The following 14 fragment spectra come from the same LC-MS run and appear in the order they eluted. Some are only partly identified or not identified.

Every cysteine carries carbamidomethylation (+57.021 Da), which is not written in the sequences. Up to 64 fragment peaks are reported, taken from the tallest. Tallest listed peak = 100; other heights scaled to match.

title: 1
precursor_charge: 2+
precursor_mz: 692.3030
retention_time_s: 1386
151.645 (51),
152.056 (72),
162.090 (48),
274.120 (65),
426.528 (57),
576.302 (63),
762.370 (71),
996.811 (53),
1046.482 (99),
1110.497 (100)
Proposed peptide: LCGSGM[Oxidation]DATGTAAR (confidence 60%); else none of these (confidence 40%)
Peak annotations:
m/z 1110.497: y12
m/z 1046.482: y12-CH4SO
m/z 762.370: y8
m/z 274.120: b2
m/z 576.302: y6

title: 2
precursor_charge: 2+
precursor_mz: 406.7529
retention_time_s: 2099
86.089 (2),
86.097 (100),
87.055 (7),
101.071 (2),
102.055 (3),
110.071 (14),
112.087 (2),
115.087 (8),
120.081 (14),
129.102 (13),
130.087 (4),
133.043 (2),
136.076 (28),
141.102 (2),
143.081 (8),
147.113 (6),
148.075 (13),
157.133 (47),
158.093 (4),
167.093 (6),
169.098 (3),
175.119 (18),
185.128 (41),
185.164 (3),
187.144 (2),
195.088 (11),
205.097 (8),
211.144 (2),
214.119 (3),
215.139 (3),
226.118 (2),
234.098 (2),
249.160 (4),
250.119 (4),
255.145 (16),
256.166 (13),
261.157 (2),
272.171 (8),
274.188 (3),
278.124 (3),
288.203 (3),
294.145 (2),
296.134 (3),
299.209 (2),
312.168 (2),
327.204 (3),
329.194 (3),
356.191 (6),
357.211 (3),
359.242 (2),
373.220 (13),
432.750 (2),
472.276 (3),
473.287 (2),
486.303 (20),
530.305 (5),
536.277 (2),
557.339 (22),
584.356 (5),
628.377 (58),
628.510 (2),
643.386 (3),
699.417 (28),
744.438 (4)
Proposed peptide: LAAAITPR (confidence 99%)
Chemical formula: C36H65N11O10
Order not fixed by the main ion series: none
Peak annotations:
m/z 86.097: L/I immonium
m/z 628.377: y6
m/z 157.133: a2
m/z 185.128: b2
m/z 699.417: y7
m/z 557.339: y5
m/z 486.303: y4
m/z 175.119: y1
m/z 255.145: y2-NH3
m/z 373.220: y3
m/z 256.166: b3
m/z 272.171: y2
m/z 115.087: AA-CO internal
m/z 143.081: AA internal
m/z 356.191: y3-NH3
m/z 158.093: y1-NH3
m/z 215.139: IT internal
m/z 357.211: AAIT internal
m/z 214.119: AAA internal
m/z 327.204: b4
m/z 187.144: IT-CO internal
m/z 299.209: a4
m/z 112.087: R-NH3 immonium

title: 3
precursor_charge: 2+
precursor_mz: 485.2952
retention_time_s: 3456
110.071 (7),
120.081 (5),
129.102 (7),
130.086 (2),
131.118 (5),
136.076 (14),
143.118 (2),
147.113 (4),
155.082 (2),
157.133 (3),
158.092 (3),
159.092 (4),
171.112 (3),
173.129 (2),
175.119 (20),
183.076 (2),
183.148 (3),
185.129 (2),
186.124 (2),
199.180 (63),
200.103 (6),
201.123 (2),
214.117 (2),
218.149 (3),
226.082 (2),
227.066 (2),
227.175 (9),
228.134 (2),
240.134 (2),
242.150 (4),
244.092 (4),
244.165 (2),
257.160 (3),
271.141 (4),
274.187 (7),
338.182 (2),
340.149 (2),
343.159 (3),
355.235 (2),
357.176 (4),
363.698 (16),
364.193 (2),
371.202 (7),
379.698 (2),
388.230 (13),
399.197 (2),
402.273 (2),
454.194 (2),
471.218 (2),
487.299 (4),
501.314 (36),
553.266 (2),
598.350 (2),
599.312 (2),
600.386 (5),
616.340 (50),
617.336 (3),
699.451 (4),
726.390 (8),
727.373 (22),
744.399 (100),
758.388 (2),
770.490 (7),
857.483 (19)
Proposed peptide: AQAVLAAIGR (confidence 90%)
Chemical formula: C42H76N14O12
Order not fixed by the main ion series: A1-Q2, A6-G9
Peak annotations:
m/z 175.119: y1
m/z 770.490: y8
m/z 200.103: b2
m/z 600.386: y6
m/z 487.299: y5
m/z 699.451: y7
m/z 271.141: b3
m/z 158.092: y1-NH3
m/z 183.076: b2-NH3
Looks chimeric with: LLQDLNVR/2 at m/z 485.79, with b2 227.175, y2 274.187, b3 355.235, y3 388.230, y4 501.314, y5 616.340, y6 744.399, y7 857.483

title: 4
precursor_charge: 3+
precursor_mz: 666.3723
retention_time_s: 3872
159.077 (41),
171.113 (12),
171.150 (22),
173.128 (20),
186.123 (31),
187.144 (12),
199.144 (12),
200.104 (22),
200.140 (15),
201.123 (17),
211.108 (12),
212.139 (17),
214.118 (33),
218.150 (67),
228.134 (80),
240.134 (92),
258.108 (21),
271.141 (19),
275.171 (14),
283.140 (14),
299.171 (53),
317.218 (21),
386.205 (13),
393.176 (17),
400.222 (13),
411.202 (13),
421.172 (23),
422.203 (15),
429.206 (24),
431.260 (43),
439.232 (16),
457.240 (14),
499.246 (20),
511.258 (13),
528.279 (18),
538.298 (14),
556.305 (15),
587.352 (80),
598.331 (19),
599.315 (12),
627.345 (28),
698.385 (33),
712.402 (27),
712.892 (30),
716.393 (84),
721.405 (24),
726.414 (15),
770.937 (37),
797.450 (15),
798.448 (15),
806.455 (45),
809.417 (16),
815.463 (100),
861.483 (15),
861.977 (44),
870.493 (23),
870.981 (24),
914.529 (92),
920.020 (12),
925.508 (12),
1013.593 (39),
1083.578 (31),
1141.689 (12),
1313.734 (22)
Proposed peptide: GTVQAVQGDKVVVEGVNVAK (confidence 99%)
Chemical formula: C86H149N25O29
Order not fixed by the main ion series: G1-T2, G8-D9, G15-V16, A19-K20
Peak annotations:
m/z 815.463: y8
m/z 240.134: b3-H2O
m/z 914.529: y9
m/z 716.393: y7
m/z 587.352: y6
m/z 228.134: VQ internal
m/z 218.150: y2
m/z 299.171: VQA internal
m/z 806.455: y16²⁺
m/z 861.977: y17-NH3²⁺
m/z 431.260: y4
m/z 159.077: b2
m/z 1013.593: y10
m/z 770.937: y15²⁺
m/z 214.118: VN internal
m/z 698.385: y7-H2O
m/z 186.123: VN-CO internal
m/z 1083.578: b11
m/z 712.892: y14-NH3²⁺
m/z 712.402: y14-H2O²⁺
m/z 721.405: y14²⁺
m/z 429.206: QGDK internal
m/z 870.493: y17²⁺
m/z 1313.734: y13
m/z 171.150: VV-CO internal
m/z 200.104: QA internal
m/z 317.218: y3
m/z 271.141: GVN internal
m/z 201.123: y2-NH3
m/z 439.232: b5-H2O
m/z 556.305: b6
m/z 798.448: y8-H2O+i
m/z 797.450: y8-H2O
m/z 200.140: y2-H2O
m/z 861.483: y17-H2O²⁺
m/z 538.298: b6-H2O
m/z 457.240: b5
m/z 400.222: TVQA internal
m/z 386.205: b4
m/z 920.020: y18²⁺
m/z 171.113: AV internal
m/z 199.144: VV internal
m/z 1141.689: y11

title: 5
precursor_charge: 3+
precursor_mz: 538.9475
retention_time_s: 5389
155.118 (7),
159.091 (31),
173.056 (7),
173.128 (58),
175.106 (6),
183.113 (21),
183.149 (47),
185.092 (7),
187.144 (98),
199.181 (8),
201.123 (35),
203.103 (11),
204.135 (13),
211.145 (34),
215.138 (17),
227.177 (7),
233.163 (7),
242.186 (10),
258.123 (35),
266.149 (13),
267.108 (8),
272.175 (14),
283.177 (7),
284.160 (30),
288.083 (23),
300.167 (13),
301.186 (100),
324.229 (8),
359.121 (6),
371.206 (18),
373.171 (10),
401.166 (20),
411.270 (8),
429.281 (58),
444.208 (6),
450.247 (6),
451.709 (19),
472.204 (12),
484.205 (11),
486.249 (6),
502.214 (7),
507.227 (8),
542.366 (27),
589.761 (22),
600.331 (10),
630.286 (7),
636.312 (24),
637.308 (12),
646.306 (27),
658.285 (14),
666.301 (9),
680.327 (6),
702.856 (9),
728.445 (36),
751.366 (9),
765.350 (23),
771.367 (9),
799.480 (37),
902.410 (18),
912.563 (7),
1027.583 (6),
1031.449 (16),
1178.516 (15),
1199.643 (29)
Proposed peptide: IPIIFEHEGEAGFR (confidence 99%)
Chemical formula: C75H111N19O21
Order not fixed by the main ion series: G9-E10, A11-R14
Peak annotations:
m/z 183.149: a2
m/z 211.145: b2
m/z 646.306: y11²⁺
m/z 636.312: y6
m/z 765.350: y7
m/z 589.761: y10²⁺
m/z 451.709: y8²⁺
m/z 902.410: y8
m/z 1031.449: y9
m/z 1178.516: y10
m/z 637.308: y11-H2O²⁺
m/z 702.856: y12²⁺
m/z 751.366: y13²⁺
m/z 507.227: y9-H2O²⁺
m/z 324.229: b3
m/z 450.247: y4
Looks chimeric with: VTTIGDDIAWIKPGK/3 at m/z 538.63, with b2 201.123, y2 204.135, y3 301.186, y4 429.281, y5 542.366, y6 728.445, y7 799.480, y8 912.563, y11 1199.643

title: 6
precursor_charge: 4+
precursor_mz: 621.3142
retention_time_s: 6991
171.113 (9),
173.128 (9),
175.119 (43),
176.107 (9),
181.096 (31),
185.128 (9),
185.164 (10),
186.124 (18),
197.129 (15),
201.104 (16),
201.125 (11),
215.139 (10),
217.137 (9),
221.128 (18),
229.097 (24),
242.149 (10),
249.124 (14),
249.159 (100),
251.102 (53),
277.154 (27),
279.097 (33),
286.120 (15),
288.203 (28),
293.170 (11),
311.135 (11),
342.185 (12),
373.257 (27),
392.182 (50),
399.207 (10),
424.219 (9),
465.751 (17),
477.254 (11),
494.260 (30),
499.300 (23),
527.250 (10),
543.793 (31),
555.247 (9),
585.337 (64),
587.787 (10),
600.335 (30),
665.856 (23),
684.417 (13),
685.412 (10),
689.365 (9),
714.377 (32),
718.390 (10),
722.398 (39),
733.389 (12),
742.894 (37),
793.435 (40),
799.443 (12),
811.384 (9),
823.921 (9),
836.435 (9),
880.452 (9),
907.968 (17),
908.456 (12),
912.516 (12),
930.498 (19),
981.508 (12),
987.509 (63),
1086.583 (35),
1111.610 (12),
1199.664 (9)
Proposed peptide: YIDYIGSWGPMIVGHAHPDVVR (confidence 99%)
Chemical formula: C115H168N30O30S
Order not fixed by the main ion series: Y1-I2, G6-W8, P18-D19
Peak annotations:
m/z 249.159: a2
m/z 585.337: y5
m/z 987.509: y9
m/z 251.102: DY-CO internal
m/z 392.182: b3
m/z 175.119: y1
m/z 793.435: y7
m/z 722.398: y6
m/z 742.894: y14²⁺
m/z 1086.583: y10
m/z 279.097: DY internal
m/z 714.377: y13²⁺
m/z 543.793: y10²⁺
m/z 494.260: y9²⁺
m/z 600.335: y11²⁺
m/z 277.154: b2
m/z 373.257: y3
m/z 665.856: y12²⁺
m/z 930.498: y8
m/z 907.968: y17²⁺
m/z 465.751: y8²⁺
m/z 286.120: GPM internal
m/z 342.185: PMI internal
m/z 293.170: y5²⁺
m/z 527.250: a4
m/z 399.207: GPMI internal
m/z 555.247: b4
m/z 171.113: IG internal
m/z 1199.664: y11

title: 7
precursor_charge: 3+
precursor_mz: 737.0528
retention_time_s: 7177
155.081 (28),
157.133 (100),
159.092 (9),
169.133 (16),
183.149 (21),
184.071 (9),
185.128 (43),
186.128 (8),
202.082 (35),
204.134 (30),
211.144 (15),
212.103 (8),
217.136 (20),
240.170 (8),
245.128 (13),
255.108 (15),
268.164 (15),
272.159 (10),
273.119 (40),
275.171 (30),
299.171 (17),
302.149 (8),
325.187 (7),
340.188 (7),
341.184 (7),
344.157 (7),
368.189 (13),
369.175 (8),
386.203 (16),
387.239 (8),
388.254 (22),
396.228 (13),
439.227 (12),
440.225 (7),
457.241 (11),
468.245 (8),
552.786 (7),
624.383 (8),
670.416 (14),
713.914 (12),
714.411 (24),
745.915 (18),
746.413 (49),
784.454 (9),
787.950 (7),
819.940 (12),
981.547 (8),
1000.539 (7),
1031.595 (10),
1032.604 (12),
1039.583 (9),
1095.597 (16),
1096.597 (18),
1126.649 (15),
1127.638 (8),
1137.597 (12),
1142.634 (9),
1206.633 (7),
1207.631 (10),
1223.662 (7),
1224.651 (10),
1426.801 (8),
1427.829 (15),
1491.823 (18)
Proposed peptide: IMTWADALAVHTDQPGILTR (confidence 90%)
Chemical formula: C98H157N27O29S
Order not fixed by the main ion series: I1-M2, T3-D6, A7-V10, T12-R20
Peak annotations:
m/z 746.413: y14²⁺
m/z 217.136: a2
m/z 1491.823: y14
m/z 245.128: b2
m/z 1137.597: y10
m/z 159.092: W immonium
m/z 1000.539: y9
Looks chimeric with: AINSAIFPGIQGGPLM[Oxidation]HVIAGK/3 at m/z 736.41, with b2 185.128, y2 204.134, y3 275.171, b3 299.171, b4 386.203, y4 388.254, b5 457.241, y6 624.383, y9 981.547, y11 1095.597

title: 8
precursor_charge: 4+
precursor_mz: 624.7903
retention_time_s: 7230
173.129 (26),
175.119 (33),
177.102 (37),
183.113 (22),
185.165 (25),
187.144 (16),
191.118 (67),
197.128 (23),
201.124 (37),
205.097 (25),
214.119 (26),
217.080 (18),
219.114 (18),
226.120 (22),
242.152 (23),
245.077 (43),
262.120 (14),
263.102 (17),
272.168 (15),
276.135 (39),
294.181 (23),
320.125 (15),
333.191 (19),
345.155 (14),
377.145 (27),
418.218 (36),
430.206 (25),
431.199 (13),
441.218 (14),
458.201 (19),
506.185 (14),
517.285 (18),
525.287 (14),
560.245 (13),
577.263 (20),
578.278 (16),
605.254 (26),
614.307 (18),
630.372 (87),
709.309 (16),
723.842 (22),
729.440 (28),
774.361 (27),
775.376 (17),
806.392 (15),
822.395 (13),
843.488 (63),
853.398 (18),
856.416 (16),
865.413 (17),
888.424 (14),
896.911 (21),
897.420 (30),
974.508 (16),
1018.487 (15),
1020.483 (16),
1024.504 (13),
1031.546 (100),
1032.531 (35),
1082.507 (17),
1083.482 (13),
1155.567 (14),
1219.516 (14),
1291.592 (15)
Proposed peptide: VGGFDEVSGTTGVAHMLEHMM[Oxidation]FK (confidence 70%); else VGGFDEVSGTTGVAHMLEHM[Oxidation]MFK (confidence 15%); else none of these (confidence 15%)
Peak annotations, taking the likeliest candidate:
m/z 897.420: y16²⁺+i
m/z 774.361: y13²⁺
m/z 214.119: b3
m/z 605.254: b6
m/z 294.181: y2
m/z 723.842: y12²⁺
m/z 896.911: y16²⁺
m/z 577.263: a6
m/z 458.201: b5-H2O
m/z 853.398: y15²⁺
m/z 709.309: y5
m/z 1018.487: y8-CH4SO
m/z 441.218: y3
Looks chimeric with: AFGMNVLVWGR/2 at m/z 625.33, with y1 175.119, b2 219.114, b3 276.135, y3 418.218, y4 517.285, y5 630.372, y6 729.440, y7 843.488, y9 1031.546

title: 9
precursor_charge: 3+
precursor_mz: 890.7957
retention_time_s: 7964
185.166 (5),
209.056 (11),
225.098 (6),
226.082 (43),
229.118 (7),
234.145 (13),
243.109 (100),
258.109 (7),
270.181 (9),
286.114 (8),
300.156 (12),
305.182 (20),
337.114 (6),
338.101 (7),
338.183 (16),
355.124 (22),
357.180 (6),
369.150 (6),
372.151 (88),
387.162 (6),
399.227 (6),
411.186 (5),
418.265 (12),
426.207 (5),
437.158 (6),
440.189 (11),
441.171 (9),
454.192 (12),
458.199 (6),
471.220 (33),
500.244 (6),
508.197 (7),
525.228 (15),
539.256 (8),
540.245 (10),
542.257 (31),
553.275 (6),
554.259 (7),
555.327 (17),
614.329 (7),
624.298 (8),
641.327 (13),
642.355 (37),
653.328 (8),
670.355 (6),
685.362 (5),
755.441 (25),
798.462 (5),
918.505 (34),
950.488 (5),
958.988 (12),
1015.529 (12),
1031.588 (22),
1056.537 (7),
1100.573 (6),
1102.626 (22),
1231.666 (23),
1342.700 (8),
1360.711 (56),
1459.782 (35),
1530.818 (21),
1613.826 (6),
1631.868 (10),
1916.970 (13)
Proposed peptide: NQEVAVIGGGNTAVEEALYLSHIASK (confidence 99%)
Chemical formula: C116H188N32O40
Order not fixed by the main ion series: N1-Q2, G8-N11, S25-K26
Peak annotations:
m/z 243.109: b2
m/z 372.151: b3
m/z 1360.711: y12
m/z 226.082: b2-NH3
m/z 642.355: y6
m/z 1459.782: y13
m/z 918.505: y8
m/z 471.220: b4
m/z 542.257: b5
m/z 755.441: y7
m/z 1231.666: y11
m/z 1102.626: y10
m/z 355.124: b3-NH3
m/z 1031.588: y9
m/z 1530.818: y14
m/z 305.182: y3
m/z 555.327: y5
m/z 338.183: LSH internal
m/z 525.228: b5-NH3
m/z 641.327: b6
m/z 1916.970: y19
m/z 234.145: y2
m/z 958.988: y19²⁺
m/z 418.265: y4
m/z 300.156: EVA internal
m/z 1015.529: y20²⁺
m/z 454.192: b4-NH3
m/z 1631.868: y15
m/z 270.181: VAV internal
m/z 624.298: b6-NH3
m/z 1342.700: y12-H2O
m/z 286.114: GGGN internal
m/z 258.109: QE internal
m/z 229.118: EV internal
m/z 399.227: EVAV internal
m/z 225.098: b2-H2O
m/z 1100.573: y22²⁺

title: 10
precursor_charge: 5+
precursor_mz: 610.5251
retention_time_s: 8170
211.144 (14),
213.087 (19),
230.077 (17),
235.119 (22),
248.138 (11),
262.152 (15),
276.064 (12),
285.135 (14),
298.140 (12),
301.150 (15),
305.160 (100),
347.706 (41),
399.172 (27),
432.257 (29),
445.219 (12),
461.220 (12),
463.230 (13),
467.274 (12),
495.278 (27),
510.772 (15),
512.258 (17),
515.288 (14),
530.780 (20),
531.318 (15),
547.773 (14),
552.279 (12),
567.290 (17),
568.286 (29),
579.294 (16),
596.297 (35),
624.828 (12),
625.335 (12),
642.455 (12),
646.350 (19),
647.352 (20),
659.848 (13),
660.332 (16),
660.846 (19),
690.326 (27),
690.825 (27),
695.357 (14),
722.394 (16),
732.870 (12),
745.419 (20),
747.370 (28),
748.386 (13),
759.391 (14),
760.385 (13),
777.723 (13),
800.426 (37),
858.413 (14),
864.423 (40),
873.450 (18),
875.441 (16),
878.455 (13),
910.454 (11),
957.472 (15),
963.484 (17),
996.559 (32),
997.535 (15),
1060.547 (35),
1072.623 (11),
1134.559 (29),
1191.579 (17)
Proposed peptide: EPHVPEALFALDNVVLLPHVASGTHETR (confidence 90%)
Chemical formula: C137H214N38O41
Order not fixed by the main ion series: E1-V4, P5-L8, F9-D12, N13-L17, A21-R28
Peak annotations:
m/z 596.297: y11²⁺
m/z 873.450: b8
m/z 1191.579: y11
m/z 660.332: b12²⁺
m/z 957.472: y9
m/z 547.773: y10²⁺
m/z 858.413: y8
m/z 463.230: b4
m/z 445.219: b4-H2O
Looks chimeric with: PIFHNLPDWLAHLETAHPVGIDM[Oxidation]GLSR/5 at m/z 611.32, with b2 211.144, y2 262.152, y4 432.257, y5 579.294, b6 722.394, y8 864.423, y10 1060.547

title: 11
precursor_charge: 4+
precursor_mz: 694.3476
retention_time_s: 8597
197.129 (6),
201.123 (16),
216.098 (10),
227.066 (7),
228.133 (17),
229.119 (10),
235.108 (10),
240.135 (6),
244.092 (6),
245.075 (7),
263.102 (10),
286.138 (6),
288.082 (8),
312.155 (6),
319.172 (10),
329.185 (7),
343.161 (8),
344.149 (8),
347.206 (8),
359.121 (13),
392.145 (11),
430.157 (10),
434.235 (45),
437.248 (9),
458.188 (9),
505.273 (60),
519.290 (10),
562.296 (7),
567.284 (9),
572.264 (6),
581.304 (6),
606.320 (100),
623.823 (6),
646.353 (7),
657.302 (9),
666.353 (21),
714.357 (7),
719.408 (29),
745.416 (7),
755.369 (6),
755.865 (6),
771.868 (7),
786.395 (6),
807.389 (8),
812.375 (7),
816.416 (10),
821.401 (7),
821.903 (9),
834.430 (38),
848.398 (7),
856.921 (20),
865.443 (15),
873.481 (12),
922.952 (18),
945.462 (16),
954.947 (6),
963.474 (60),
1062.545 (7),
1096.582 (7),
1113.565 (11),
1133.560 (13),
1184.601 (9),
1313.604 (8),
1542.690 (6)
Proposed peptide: VAGDDAATFLHSQLTNAVEDLTASTAR (confidence 99%)
Chemical formula: C117H188N34O44
Order not fixed by the main ion series: V1-G3, A6-Q13, L14-N16, T25-R27
Peak annotations:
m/z 606.320: y6
m/z 505.273: y5
m/z 963.474: y9
m/z 434.235: y4
m/z 834.430: y8
m/z 719.408: y7
m/z 856.921: b17²⁺
m/z 228.133: b3
m/z 201.123: VE-CO internal
m/z 945.462: y9-H2O
m/z 1133.560: y11
m/z 359.121: AGDD internal
m/z 816.416: y8-H2O
m/z 216.098: SQ internal
m/z 229.119: VE internal
m/z 657.302: b13²⁺
m/z 821.903: b16²⁺+i
m/z 458.188: b5
m/z 567.284: y11²⁺
m/z 343.161: b4
m/z 288.082: GDD internal
m/z 347.206: y3
m/z 1313.604: b13
m/z 227.066: ED-H2O internal
m/z 245.075: ED internal
m/z 848.398: b17-NH3²⁺
m/z 1062.545: y10
m/z 821.401: b16²⁺
m/z 755.865: b15-NH3²⁺
m/z 755.369: b15-H2O²⁺
m/z 244.092: AGD internal
m/z 786.395: y15-H2O²⁺

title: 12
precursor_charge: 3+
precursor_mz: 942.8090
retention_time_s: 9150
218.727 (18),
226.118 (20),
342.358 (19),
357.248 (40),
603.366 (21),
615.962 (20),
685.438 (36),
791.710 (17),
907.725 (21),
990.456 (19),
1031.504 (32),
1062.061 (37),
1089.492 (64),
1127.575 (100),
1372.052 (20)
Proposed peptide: AIGMMHYDAVVLDLGLPDDDGVALLGR (confidence 60%); else none of these (confidence 40%)
Peak annotations:
m/z 1127.575: y11
m/z 1089.492: b10
m/z 685.438: y7

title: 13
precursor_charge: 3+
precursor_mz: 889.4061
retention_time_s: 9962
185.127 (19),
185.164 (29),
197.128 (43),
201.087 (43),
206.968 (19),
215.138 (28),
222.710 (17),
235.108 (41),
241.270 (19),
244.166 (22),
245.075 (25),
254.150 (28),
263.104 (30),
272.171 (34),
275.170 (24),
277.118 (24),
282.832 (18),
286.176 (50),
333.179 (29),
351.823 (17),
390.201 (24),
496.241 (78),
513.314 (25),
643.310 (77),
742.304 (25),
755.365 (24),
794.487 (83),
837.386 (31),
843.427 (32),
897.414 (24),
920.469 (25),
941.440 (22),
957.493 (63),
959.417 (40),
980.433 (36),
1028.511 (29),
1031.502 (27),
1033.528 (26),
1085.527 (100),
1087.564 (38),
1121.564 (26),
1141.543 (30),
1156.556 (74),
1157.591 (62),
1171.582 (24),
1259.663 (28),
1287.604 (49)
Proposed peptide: EAMDEALQALCFMAGANSIFYGEK (confidence 90%)
Chemical formula: C116H176N28O38S3
Order not fixed by the main ion series: E1-A2, M3-A9, L10-F12, A16-N17, S18-I19, G22-K24
Peak annotations:
m/z 1085.527: y10
m/z 496.241: y4
m/z 643.310: y5
m/z 1156.556: y11
m/z 1287.604: y12
m/z 201.087: b2
m/z 959.417: b9
m/z 843.427: y7
m/z 1028.511: y9
m/z 333.179: y3
m/z 742.304: b7-H2O

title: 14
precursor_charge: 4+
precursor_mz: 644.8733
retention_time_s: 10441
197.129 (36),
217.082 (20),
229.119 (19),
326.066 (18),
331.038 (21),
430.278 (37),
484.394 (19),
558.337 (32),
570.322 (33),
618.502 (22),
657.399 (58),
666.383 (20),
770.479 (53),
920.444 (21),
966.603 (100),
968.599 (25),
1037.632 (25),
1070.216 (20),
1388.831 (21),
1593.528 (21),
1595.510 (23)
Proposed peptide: TGANLLLLDEISEGLAPVIVQALAR (confidence 90%)
Chemical formula: C115H198N30O36
Order not fixed by the main ion series: T1-L6, L7-L15, P17-V18, A22-R25
Peak annotations:
m/z 966.603: y9
m/z 657.399: y6
m/z 770.479: y7
m/z 430.278: y4
m/z 197.129: PV internal
m/z 570.322: b6
m/z 558.337: y5
m/z 1037.632: y10
m/z 666.383: b7-NH3
m/z 217.082: SE internal

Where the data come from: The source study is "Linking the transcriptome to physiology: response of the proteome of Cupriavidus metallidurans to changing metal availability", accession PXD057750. Material from Cupriavidus metallidurans CH34 was analysed. Cupriavidus metallidurans CH34 and its plasmid-free derivative AE104 were challenged with a toxic metal mix or starved of metals with EDTA and compared with untreated controls. Label-free bottom-up proteomics measured the proteome changes after 3 hours (1.5 cell duplications), in soluble and membrane fractions. The sample: medium: Tris-buffered mineral salt medium with sodium gluconate. The digest was prepared with trypsin. Data were collected with HCD fragmentation on Orbitrap Exploris 480.